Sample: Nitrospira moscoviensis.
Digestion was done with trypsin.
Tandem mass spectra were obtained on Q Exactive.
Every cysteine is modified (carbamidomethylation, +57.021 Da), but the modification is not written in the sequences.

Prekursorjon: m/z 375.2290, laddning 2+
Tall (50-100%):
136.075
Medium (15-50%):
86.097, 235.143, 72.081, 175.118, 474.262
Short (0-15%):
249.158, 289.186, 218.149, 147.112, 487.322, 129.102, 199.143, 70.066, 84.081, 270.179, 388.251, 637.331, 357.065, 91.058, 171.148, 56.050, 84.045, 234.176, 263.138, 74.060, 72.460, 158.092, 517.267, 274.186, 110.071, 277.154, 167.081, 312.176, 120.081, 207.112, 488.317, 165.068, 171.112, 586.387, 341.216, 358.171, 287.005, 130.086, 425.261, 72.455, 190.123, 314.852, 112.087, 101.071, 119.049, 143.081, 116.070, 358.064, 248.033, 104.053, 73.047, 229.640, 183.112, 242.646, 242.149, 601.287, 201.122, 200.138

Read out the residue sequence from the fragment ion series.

The precursor m/z of 375.2290 at charge 2+ translates to a neutral mass of 748.443 Da.

y series, reading in from the C-terminus, initial value water plus a proton (19.018):
y1 147.112: +128.094 = K
y2 218.149: +71.037 = A
y3 289.186: +71.037 = A
y4 388.251: +99.065 = V
y5 487.322: +99.071 = V
y6 586.387: +99.065 = V
Last y ion to whole peptide (MH+): 163.06 = Y

Match = YVVVAAK, mass (calc.) = 748.448 Da.

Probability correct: 0.99
Assigned peaks: y1 (147.112), y2 (218.149), y3 (289.186), y4 (388.251), y5 (487.322), y6 (586.387), b2 (263.138), y1-H2O (129.102), y1-NH3 (130.086), y2-H2O (200.138), y2-NH3 (201.122), a2 (235.143), internal AA (143.081), internal VA (171.112), internal VV-CO (171.148), internal VV (199.143), internal VAA (242.149), internal VVA (270.179), internal VVAA (341.216), imm V (72.081), imm K-NH3 (84.081), imm Y (136.075)